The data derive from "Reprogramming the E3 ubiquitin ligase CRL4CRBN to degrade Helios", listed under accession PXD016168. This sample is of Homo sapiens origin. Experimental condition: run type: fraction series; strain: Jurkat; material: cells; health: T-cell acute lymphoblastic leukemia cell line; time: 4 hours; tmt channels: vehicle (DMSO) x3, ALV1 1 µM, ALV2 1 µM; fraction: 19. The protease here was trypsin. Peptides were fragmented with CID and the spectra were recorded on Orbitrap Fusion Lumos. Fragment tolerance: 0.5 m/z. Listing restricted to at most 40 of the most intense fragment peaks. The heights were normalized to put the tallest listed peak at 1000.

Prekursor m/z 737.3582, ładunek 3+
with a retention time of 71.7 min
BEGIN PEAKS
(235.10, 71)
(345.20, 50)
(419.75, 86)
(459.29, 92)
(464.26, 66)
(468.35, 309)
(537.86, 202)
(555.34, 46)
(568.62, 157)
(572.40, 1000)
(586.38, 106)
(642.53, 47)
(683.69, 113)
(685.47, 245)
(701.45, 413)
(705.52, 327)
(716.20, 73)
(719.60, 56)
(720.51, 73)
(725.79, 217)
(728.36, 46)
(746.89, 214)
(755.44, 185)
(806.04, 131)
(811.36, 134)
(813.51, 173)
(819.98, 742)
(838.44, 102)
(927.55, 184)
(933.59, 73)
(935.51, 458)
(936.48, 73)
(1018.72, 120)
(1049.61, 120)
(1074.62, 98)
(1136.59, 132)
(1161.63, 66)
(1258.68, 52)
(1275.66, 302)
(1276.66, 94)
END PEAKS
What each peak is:
- y4, 572.40
- y5 +E, 701.45
- y6 +H, 838.44
- y6++, 419.75
- y7 +P, 935.51
- y7++, 468.35
- y8 +N, 1049.61
- y9 +S, 1136.59
- y9++, 568.62
- y10++ +F, 642.53
- y16++, 933.59
- b1 +[TMT6plex]-D, 345.20
- b4 +GPS, 586.38
- b5 +V, 685.47
- b6 +Q, 813.51
- b7 +N, 927.55
- b7++, 464.26
- b8 +F, 1074.62
- b8++, 537.86
- b9 +S, 1161.63
- b10 +N, 1275.66
- b12++ +PH, 755.44
- b13++ +E, 819.98
- b16++ +PWN, 1018.72
- y4-NH3, 555.34
- b10-NH3, 1258.68
- b13-H2O++ or b13-NH3++, 811.36
- y7 isotope, 936.48
- b10 isotope, 1276.66
Match: [TMT6plex]-DGPSVQNFSNPHEPWNR
Estimated probability: 99%
Molecular formula: C94[13C]4H141N28[15N]O30
Theoretical neutral mass: 2209.0504 Da
Precursor mass error: +1.1 ppm
Share of listed intensity explained: 81%
Source protein: Autism susceptibility gene 2 protein (AUTS2, Q8WXX7)
Taxon: Homo sapiens
Residues the ladder does not order: G2-S4, P14-N16